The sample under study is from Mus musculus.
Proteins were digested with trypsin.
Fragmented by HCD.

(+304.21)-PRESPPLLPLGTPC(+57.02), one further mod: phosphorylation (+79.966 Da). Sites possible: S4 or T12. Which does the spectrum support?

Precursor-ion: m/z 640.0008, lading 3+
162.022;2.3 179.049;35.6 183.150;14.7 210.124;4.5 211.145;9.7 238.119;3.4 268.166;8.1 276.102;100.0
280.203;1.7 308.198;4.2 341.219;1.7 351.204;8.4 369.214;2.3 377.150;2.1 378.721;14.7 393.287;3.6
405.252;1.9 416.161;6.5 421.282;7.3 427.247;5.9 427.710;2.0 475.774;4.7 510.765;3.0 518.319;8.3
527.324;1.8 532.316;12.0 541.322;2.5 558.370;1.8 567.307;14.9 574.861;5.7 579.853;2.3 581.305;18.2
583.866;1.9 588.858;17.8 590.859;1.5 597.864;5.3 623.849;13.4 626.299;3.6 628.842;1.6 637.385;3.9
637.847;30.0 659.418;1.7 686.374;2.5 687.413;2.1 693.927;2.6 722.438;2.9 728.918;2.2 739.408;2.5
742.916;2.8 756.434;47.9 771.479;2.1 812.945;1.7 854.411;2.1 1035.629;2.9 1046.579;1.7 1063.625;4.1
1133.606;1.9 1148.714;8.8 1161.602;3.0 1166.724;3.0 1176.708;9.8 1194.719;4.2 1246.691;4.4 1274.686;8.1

(+304.21)-PRES(+79.97)PPLLPLGTPC(+57.02), with S4 as the site. Ion(s) b7²⁺ at 581.305, b8²⁺ at 637.847 and b8 at 1274.686: match for S4, no match for T12.

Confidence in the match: 0.99
Annotation: 179.049 = y1, 276.102 = y2, 377.150 = y3, 558.370 = b2, 687.413 = b3, 854.411 = b4, 427.710 = b4²⁺, 1161.602 = b7, 581.305 = b7²⁺, 1274.686 = b8, 637.847 = b8²⁺, 686.374 = b9²⁺, 742.916 = b10²⁺, 416.161 = y4-H2O, 626.299 = y6-H2O, 1046.579 = y10-H2O, 1133.606 = y11-H3PO4, 756.434 = b4-H3PO4, 378.721 = b4-H3PO4²⁺, 427.247 = b5-H3PO4²⁺, 475.774 = b6-H3PO4²⁺, 1063.625 = b7-H3PO4, 532.316 = b7-H3PO4²⁺, 1176.708 = b8-H3PO4, 588.858 = b8-H3PO4²⁺, 628.842 = b8-H2O²⁺, 637.385 = b9-H3PO4²⁺, 693.927 = b10-H3PO4²⁺, 722.438 = b11-H3PO4²⁺, 812.945 = b12-H2O²⁺, 659.418 = a3, 1246.691 = a8, 183.150 = int. PL-CO, 211.145 = int. PL, 268.166 = int. PLG, 308.198 = int. PPL, 369.214 = int. PLGT, 421.282 = int. PPLL